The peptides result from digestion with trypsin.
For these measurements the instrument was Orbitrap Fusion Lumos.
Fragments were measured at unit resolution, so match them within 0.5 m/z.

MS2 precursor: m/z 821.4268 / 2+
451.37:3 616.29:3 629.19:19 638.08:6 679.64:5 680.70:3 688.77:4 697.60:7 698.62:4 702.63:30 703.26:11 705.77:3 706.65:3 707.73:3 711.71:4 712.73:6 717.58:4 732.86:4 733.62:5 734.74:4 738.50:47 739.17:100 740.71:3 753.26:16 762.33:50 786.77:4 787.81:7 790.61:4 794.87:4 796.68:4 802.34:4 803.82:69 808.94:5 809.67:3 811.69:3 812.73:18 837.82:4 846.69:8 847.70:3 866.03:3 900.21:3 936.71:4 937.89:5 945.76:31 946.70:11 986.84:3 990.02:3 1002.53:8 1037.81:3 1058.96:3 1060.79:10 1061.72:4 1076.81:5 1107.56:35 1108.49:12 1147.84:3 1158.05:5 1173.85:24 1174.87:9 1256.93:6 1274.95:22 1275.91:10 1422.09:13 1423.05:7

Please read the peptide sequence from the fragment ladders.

Precursor m/z 821.4268 at 2+ works out to 1640.839 Da neutral mass.

y series | from C-terminus | start H2O + H+ (19.018):
y ion 697.60: +678.58 = a gap (residues unknown)
y ion 796.68: +99.08 = V
y ion 1037.81: +241.13 = a gap that could be K/Q + L/I
Subtracting the last y ion from MH+: 604.04 = a gap (residues unknown)

b-ion series, N-terminus onward, starting at 1.007 (a proton):
b ion 733.62: +732.61 = a gap (residues unknown)
b ion 846.69: +113.07 = L/I
b ion 945.76: +99.07 = V
b ion 1060.79: +115.03 = D
b ion 1173.85: +113.06 = L/I
b ion 1274.95: +101.10 = T
b ion 1422.09: +147.14 = F
From the final b ion to the full peptide (MH+, water subtracted): 201.75 = a gap that could be A + M, or C + V, or D + S, or T + T

b 733.62 plus y 1037.81 differs from the neutral mass plus two protons by 128.58 = K/Q

That gives [gap 604.04](K/Q)LVDLTF[gap 201.75]; these steps do not settle the rest. L is written for L/I.

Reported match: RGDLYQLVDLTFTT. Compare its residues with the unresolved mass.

604.04 = RGDLY (calculated 604.297)
201.75 = TT (calculated 202.095)
Total: 1640.841 Da calculated, 1640.839 Da from the precursor.

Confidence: 99%
Identified fragments: 762.33 (b13(2+)); 945.76 (b8); 702.63 (b12-18(2+)); 1173.85 (b10); 1274.95 (b11); 629.19 (b11-18(2+)); 812.73 (prec-18(2+)); 753.26 (b13-18(2+)); 1422.09 (b12); 946.70 (b8 iso1); 1060.79 (b9); 1275.91 (b11 iso1); 1174.87 (b10 iso1); 846.69 (b7); 697.60 (y6); 1423.05 (b12 iso1); 1256.93 (b11-18); 679.64 (y6-18); 733.62 (b6); 796.68 (y7); 698.62 (y6 iso1); 1061.72 (b9 iso1); 847.70 (b7 iso1); 451.37 (y4-18); 1037.81 (y9)